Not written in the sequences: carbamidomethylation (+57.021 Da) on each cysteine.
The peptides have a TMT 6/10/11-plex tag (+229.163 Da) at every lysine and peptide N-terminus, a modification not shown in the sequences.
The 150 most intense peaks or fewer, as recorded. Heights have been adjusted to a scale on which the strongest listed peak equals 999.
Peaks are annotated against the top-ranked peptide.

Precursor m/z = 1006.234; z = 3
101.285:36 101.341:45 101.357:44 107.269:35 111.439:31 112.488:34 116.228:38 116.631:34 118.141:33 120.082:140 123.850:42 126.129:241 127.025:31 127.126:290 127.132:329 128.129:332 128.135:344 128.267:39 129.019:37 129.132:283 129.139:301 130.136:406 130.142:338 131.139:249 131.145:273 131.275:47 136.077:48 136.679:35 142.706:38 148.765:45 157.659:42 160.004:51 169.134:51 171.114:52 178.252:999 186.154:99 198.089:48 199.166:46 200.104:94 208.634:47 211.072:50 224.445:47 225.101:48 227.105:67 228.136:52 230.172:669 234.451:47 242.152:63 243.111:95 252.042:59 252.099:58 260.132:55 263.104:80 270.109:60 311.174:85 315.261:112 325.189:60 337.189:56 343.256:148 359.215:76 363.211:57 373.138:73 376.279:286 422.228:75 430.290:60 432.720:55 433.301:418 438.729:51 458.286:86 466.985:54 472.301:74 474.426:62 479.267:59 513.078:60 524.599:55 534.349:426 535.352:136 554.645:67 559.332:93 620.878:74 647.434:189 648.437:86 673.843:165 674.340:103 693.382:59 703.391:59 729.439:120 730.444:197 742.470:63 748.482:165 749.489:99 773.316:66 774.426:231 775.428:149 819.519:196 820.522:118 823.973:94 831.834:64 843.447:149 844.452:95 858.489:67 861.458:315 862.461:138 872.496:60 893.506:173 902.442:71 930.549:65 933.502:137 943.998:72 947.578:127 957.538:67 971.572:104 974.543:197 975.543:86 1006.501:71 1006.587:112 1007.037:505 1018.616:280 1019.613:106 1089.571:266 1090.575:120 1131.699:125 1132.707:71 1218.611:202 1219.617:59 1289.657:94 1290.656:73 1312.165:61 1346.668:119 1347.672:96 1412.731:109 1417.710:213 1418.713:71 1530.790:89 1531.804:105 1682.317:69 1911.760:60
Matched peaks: 376.279 -> y1 +K | 433.301 -> y2 +G | 534.349 -> y3 +T | 647.434 -> y4 +I | 748.482 -> y5 +T | 819.519 -> y6 +A | 947.578 -> y7 +Q | 1018.616 -> y8 +A | 1131.699 -> y9 +L | 359.215 -> b1 +E | 458.286 -> b2 +V | 559.332 -> b3 +T | 703.391 -> b5 +GS | 774.426 -> b6 +A | 861.458 -> b7 +S | 974.543 -> b8 +I | 1089.571 -> b9 +D | 1218.611 -> b10 +E | 1289.657 -> b11 +A | 1346.668 -> b12 +G | 1417.710 -> b13 +A | 1530.790 -> b14 +L | 930.549 -> y7-NH3 | 843.447 -> b7-H2O | 430.290 -> a2 | 200.104 -> internal AGA | 242.152 -> internal GAL | 373.138 -> internal DEAG | 230.172 -> tag ion | 126.129 -> tag reporter | 127.126 -> tag reporter | 127.132 -> tag reporter | 128.129 -> tag reporter | 128.135 -> tag reporter | 129.132 -> tag reporter | 129.139 -> tag reporter | 130.136 -> tag reporter | 130.142 -> tag reporter | 131.139 -> tag reporter | 131.145 -> tag reporter | 535.352 -> y3 13C | 648.437 -> y4 13C | 749.489 -> y5 13C | 775.428 -> b6 13C | 820.522 -> y6 13C | 844.452 -> b7-H2O 13C | 862.461 -> b7 13C | 975.543 -> b8 13C | 1019.613 -> y8 13C | 1090.575 -> b9 13C | 1132.707 -> y9 13C | 1219.617 -> b10 13C | 1290.656 -> b11 13C | 1347.672 -> b12 13C | 1418.713 -> b13 13C | 1531.804 -> b14 13C
Match: EVTGSASIDEAGALQNLLAQATITGK
P(correct): 99%
Other possibilities: n/a
Modifications: only the fixed ones
Elemental formula: C124[13C]8H224N32[15N]2O45
Theoretical neutral mass: 3015.6494 Da
Backbone bonds with an ion: 22 of 25
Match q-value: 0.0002
From protein: Uncharacterized protein (Dhaf_2923, B8FYM3)
Species: Desulfitobacterium hafniense
Neutral mass: 3015.680 Da
Order taken from the database: G4-S5, Q15-L17

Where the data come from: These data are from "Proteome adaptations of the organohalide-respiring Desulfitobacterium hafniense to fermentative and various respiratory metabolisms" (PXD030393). The sample was obtained from Desulfitobacterium hafniense DCB-2. Experimental condition: strain: DCB-2; material: cells; extract: OFF-Gel peptide fraction; fraction: 01. Protease: trypsin. Acquired on Orbitrap Fusion Lumos with HCD.